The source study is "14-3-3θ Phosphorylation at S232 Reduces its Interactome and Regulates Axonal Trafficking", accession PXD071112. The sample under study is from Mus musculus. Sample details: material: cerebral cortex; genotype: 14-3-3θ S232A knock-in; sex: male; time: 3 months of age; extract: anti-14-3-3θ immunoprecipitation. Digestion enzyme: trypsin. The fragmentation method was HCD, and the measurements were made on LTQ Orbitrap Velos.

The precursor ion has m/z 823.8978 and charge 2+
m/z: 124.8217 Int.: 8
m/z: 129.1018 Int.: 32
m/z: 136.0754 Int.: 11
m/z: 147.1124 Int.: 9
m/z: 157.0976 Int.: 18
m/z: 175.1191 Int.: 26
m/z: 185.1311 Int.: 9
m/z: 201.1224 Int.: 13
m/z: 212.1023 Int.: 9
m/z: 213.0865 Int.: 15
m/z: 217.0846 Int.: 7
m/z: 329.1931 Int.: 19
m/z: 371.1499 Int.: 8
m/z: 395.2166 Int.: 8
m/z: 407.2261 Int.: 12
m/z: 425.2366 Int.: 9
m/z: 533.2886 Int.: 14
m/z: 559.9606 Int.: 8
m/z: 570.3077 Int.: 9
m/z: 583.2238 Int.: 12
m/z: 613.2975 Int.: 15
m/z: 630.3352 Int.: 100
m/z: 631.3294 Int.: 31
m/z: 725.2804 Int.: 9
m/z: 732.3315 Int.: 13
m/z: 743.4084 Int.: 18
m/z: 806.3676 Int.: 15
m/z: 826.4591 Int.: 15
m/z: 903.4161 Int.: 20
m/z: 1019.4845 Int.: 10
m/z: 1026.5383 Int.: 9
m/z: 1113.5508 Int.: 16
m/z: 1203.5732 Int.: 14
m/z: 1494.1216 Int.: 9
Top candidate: GVTPDSAEM[+15.9949]LPPNFR
P(correct): 80%
Runners-up: none found
Precursor neutral mass: 1645.781 Da
Ion assignments: 129.1018 (a2) | 157.0976 (b2) | 175.1191 (y1) | 201.1224 (internal VT) | 212.1023 (internal PN) | 213.0865 (internal PD) | 533.2886 (y4) | 613.2975 (y5-NH3) | 630.3352 (y5) | 743.4084 (y6) | 826.4591 (y7-CH4SO) | 1019.4845 (y8) | 1026.5383 (y9-CH4SO)